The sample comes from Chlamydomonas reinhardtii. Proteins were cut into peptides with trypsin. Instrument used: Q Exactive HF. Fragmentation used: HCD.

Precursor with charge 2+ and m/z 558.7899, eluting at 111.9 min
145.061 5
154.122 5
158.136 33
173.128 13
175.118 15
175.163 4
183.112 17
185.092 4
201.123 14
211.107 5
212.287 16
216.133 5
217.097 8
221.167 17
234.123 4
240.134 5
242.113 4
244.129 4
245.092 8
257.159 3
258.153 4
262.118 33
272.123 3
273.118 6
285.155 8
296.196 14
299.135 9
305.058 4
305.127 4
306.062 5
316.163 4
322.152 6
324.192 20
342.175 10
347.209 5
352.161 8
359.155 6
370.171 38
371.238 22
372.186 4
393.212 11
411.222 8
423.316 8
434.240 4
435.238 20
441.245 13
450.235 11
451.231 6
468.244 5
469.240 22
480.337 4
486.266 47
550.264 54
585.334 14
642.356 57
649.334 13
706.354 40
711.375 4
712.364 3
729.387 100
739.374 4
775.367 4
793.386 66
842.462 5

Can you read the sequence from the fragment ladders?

From precursor m/z 558.7899 and charge 2+, the neutral mass comes to 1115.565 Da.

y ions, from the C-terminus, starting at water plus a proton (19.018):
y1 175.118: +156.100 = R
y2 322.152: +147.034 = M(+15.99)
y3 435.238: +113.086 = L/I
y4 550.264: +115.026 = D
y5 649.334: +99.070 = V
y6 706.354: +57.020 = G
y7 793.386: +87.032 = S
MH+ minus the last y ion: 323.19 = a gap, not read here

Starting from a proton (1.007), the b series reads from the N-terminus:
b 211.107: +210.100 = a gap, not read here
b 324.192: +113.085 = L/I
b 411.222: +87.030 = S
b 468.244: +57.022 = G

Putting the steps together: <210.100>LSGVDLM(ox)R. This is not a full sequence. Leu and Ile weigh the same, so both are written L.

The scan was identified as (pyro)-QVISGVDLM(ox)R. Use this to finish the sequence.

210.100: (pyro)-QV, 210.100 by calculation
The whole peptide comes to 1115.564 Da, against 1115.565 measured.

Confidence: firm
Assigned peaks: y1 (175.118); a2 (183.112); b2 (211.107); internal SGV (244.129); y2-64 (258.153); internal GVD (272.123); a3 (296.196); y2-17 (305.127); y5-18^2 (316.163); y2 (322.152); b3 (324.192); internal SGVD (359.155); y3-64 (371.238); b4-18 (393.212); b4 (411.222); y3 (435.238); b5-18 (450.235); b5 (468.244); y4-64 (486.266); y4 (550.264); y5-64 (585.334); y6-64 (642.356); y5 (649.334); y6 (706.354); y7-64 (729.387); y7 (793.386)